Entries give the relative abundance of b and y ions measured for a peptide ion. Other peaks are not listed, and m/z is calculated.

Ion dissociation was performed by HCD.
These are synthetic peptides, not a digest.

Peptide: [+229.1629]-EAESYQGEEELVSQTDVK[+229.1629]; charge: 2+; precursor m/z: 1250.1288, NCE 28
359.213 18 b1
376.276 55 y1
430.250 10 b2
475.344 100 y2
559.292 33 b3
590.371 15 y3
646.325 21 b4
691.419 22 y4
809.388 21 b5
819.477 11 y5
906.509 69 y6
937.446 34 b6
994.468 8 b7
1005.578 22 y7
1118.662 18 y8
1123.510 18 b8
1247.704 14 y9
1252.553 13 b9
1376.747 14 y10
1381.596 17 b10
1494.680 14 b11
1505.790 3 y11
1562.811 13 y12
1593.748 25 b12
1690.870 5 y13
1940.965 3 y15

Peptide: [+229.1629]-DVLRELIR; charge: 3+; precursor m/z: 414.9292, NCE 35
175.119 76 y1
201.147 1 y3++
288.203 16 y2
343.719 5 y5++
345.197 100 b1
357.229 26 b4++
400.261 12 y6++
401.287 24 y3
421.750 47 b5++
444.266 63 b2
449.795 94 y7++
478.292 50 b6++
530.330 32 y4
534.834 20 b7++
557.350 15 b3
955.577 1 b6

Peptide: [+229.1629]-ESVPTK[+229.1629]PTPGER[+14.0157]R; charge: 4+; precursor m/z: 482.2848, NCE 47
173.121 10 y2++
175.119 65 y1
266.154 1 y4++
314.680 12 y5++
345.236 7 y2
359.213 38 b1
413.730 5 y7++
446.245 100 b2
461.275 2 y10+++
531.300 2 y4
545.313 59 b3
550.839 11 b6++
584.673 1 b12+++
599.366 1 b7++
628.353 12 y5
642.366 2 b4
691.409 3 y10++
743.414 6 b5
826.453 5 y7

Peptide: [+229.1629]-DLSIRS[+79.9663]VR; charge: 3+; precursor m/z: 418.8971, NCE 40
175.119 84 y1
274.187 33 y2
345.197 100 b1
407.753 31 b5++
458.281 55 b2
545.313 74 b3
658.397 9 b4

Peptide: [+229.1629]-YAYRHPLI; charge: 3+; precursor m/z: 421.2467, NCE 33
132.102 5 y1
245.186 4 y2
342.239 2 y3
392.221 60 b4++
393.234 8 b1
460.751 100 b5++
464.271 6 b2
509.277 12 b6++
565.819 7 b7++
627.334 5 b3
783.435 17 b4

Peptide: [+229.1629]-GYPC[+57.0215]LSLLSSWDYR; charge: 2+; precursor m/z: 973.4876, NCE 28
175.119 8 y1
287.192 8 b1
338.182 100 y2
450.255 42 b2
453.209 2 y3
547.308 1 b3
639.289 1 y4
707.338 2 b4
726.321 2 y5
748.864 3 y12++
813.353 4 y6
820.422 5 b5
830.395 1 y13++
907.455 4 b6
926.437 3 y7
1020.539 5 b7
1039.521 2 y8
1126.553 3 y9
1133.623 5 b8
1220.655 2 b9
1496.720 9 y12
1608.793 8 b12

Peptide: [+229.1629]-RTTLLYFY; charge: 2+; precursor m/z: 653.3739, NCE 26
182.081 15 y1
329.150 35 y2
351.229 3 b4++
386.271 2 b1
407.771 19 b5++
489.303 71 b6++
492.213 3 y3
562.837 100 b7++
588.367 2 b3
701.451 7 b4
814.535 29 b5
977.598 54 b6
1124.667 9 b7